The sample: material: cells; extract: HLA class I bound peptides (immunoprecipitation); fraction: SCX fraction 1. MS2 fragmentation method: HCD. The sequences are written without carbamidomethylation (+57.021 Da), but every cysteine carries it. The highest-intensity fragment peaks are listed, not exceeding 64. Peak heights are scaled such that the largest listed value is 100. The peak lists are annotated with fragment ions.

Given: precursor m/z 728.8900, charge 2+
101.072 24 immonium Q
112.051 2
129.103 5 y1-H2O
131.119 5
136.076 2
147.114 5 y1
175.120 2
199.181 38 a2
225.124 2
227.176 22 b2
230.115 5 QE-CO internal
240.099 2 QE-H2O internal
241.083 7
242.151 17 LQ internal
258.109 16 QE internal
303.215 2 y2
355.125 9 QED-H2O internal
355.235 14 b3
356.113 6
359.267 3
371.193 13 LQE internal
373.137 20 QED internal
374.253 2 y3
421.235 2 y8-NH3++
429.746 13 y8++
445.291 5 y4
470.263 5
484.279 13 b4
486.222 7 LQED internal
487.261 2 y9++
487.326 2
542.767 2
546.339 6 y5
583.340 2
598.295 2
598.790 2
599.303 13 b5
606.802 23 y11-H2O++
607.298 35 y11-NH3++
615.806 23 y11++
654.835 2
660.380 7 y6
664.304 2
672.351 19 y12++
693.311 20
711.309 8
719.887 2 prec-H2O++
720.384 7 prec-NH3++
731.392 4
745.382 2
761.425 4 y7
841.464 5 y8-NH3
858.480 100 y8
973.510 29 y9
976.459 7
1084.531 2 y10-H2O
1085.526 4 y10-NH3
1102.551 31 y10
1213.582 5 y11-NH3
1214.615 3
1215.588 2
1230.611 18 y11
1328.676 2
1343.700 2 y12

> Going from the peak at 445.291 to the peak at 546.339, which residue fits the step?
A residue mass of 101.048, that of threonine (T), matches the observed gap of 101.048.

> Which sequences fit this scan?
ILQEDPTNTAARK (almost certain, 99%)

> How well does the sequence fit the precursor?
The calculated m/z equals 728.8914; accordingly, the error equals -1.9 ppm.

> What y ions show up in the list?
y1, y2, y3, y4, y5, y6, y7, y8, y9, y10, y11 and y12.